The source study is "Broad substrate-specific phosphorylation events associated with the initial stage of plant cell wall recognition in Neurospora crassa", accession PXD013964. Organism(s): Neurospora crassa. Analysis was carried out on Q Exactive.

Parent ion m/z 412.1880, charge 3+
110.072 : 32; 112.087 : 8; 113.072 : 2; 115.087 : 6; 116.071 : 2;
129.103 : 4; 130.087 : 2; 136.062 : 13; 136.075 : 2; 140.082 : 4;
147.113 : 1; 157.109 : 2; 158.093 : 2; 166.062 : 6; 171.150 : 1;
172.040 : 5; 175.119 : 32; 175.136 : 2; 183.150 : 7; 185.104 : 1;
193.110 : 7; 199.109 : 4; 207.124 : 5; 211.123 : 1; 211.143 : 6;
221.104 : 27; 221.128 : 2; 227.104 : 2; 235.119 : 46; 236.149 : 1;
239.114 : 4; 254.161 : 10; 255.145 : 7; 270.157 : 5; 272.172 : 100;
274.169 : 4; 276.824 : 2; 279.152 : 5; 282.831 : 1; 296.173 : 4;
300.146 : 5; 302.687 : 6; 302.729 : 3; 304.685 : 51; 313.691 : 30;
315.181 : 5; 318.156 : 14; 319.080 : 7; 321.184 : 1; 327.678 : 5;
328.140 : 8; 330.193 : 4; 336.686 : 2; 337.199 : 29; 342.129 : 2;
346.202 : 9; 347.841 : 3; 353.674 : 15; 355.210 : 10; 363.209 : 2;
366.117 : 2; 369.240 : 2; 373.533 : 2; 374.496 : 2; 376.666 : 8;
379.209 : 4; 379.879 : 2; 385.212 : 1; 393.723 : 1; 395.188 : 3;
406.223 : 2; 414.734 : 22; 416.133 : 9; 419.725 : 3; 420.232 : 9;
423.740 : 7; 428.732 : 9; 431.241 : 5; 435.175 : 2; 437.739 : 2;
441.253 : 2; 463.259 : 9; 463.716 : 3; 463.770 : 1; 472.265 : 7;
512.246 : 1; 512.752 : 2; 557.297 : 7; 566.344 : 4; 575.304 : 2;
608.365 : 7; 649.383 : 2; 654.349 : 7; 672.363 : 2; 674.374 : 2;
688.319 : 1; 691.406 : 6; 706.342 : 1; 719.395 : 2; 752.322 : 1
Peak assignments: 175.119 = y1 +R, 272.172 = y2 +P, 706.342 = y5 +PRT[+79.9663], 353.674 = y5++, 374.496 = y8+++ +PHT[+79.9663], 211.143 = b2 +LP, 157.109 = y1-H2O, 158.093 = y1-NH3, 254.161 = y2-H2O, 255.145 = y2-NH3, 355.210 = y3-H3PO4, 435.175 = y3-H2O, 608.365 = y5-H3PO4, 304.685 = y5-H3PO4++, 512.246 = y8-H3PO4++, 330.193 = b3-H2O, 431.241 = b4-H3PO4, 183.150 = a2, 416.133 = internal-PHT[+79.9663], 110.072 = imm(H), 112.087 = imm(R-NH3), 512.752 = y8-H3PO4++ iso1
Candidate sequences:
- LPHT[+79.9663]PRT[+79.9663]PR, 0.99
Modifications: phosphorylation on T4 and phosphorylation on T7
Chemical formula: C47H81N17O18P2
Theoretical neutral mass: 1233.5421 Da
Explained intensity: 42%
Measured neutral mass: 1233.542 Da